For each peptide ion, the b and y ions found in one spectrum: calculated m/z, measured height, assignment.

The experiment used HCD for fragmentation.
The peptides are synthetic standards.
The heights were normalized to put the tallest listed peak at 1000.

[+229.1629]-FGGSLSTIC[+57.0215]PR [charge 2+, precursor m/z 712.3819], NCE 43
175.119/548 (y1)|272.172/904 (y2)|377.239/493 (b1)
432.202/301 (y3)|434.260/260 (b2)|491.282/329 (b3)
545.286/164 (y4)|578.314/1000 (b4)|646.334/110 (y5)
691.398/479 (b5)|733.366/137 (y6)|778.430/603 (b6)
846.450/82 (y7)|879.477/425 (b7)|933.482/68 (y8)
990.504/82 (y9)|992.561/82 (b8)|1047.525/288 (y10)
1152.592/27 (b9)

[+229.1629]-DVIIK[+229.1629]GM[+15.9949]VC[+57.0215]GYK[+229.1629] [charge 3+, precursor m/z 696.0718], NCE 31
345.197/1000 (b1)|376.276/530 (y1)|378.699/40 (y4++)
444.266/580 (b2)|514.349/810 (b5++)|539.339/180 (y2)
542.860/390 (b6++)|557.350/720 (b3)|596.361/640 (y3)
616.378/460 (b7++)|665.912/430 (b8++)|670.434/490 (b4)
708.891/310 (y8++)|745.927/240 (b9++)|756.391/900 (y4)
765.433/280 (y9++)|774.438/100 (b10++)|821.975/320 (y10++)
855.460/480 (y5)|855.970/190 (b11++)|871.509/370 (y11++)
1027.692/90 (b5)|1059.516/230 (y7)|1084.713/70 (b6)
1710.932/120 (b11)

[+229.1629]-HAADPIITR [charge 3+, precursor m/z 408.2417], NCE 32
175.119/460 (y1)|184.118/210 (b1++)|219.637/280 (b2++)
255.155/130 (b3++)|276.167/130 (y2)|300.197/100 (y5++)
312.669/540 (b4++)|361.195/40 (b5++)|367.229/840 (b1)
389.251/810 (y3)|438.266/370 (b2)|502.335/520 (y4)
509.303/190 (b3)|599.388/1000 (y5)|624.330/880 (b4)
714.414/70 (y6)|721.383/30 (b5)

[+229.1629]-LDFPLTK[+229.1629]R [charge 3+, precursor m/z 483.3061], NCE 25
175.119/130 (y1)|266.692/10 (y2++)|317.216/10 (y3++)
343.254/20 (b1)|422.284/40 (y5++)|458.281/710 (b2)
495.819/1000 (y6++)|553.332/20 (y7++)|605.350/80 (b3)
637.400/80 (b7++)|815.486/10 (b5)

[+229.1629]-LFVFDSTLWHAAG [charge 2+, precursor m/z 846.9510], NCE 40
343.254/510 (b1)|355.172/220 (y4)|490.323/680 (b2)
589.391/1000 (b3)|736.460/300 (b4)|851.486/990 (b5)
938.518/420 (b6)|1039.566/710 (b7)|1152.650/290 (b8)
1338.729/50 (b9)

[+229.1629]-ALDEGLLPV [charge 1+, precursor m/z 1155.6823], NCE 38
215.139/90 (y2)|301.207/310 (b1)|414.291/190 (b2)
529.318/620 (b3)|658.361/300 (b4)|715.382/1000 (b5)
828.466/660 (b6)|941.551/150 (b7)

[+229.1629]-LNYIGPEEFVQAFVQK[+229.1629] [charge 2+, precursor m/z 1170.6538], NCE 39
343.254/280 (b1)|376.276/480 (y1)|457.297/590 (b2)
504.334/470 (y2)|603.403/300 (y3)|620.361/1000 (b3)
733.445/700 (b4)|750.471/270 (y4)|790.466/340 (b5)
821.508/300 (y5)|949.567/230 (y6)|1016.561/90 (b7)
1048.635/110 (y7)|1145.604/150 (b8)|1195.704/70 (y8)
1292.672/130 (b9)|1324.746/40 (y9)|1391.741/90 (b10)
1519.799/60 (b11)|1550.842/100 (y11)|1590.837/40 (b12)
1607.863/190 (y12)|1720.947/50 (y13)|1737.905/30 (b13)

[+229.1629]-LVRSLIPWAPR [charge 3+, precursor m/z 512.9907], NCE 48
175.119/675 (y1)|272.172/500 (y2)|299.716/638 (b3++)
313.674/88 (y5++)|343.209/150 (y3)|343.254/387 (b1)
399.774/438 (b5++)|442.323/1000 (b2)|456.316/413 (b6++)
504.842/262 (b7++)|529.288/350 (y4)|597.882/75 (b8++)
626.341/788 (y5)|633.400/12 (b9++)|685.456/25 (b4)
739.425/75 (y6)|798.540/75 (b5)|852.509/38 (y7)
911.624/62 (b6)|939.541/75 (y8)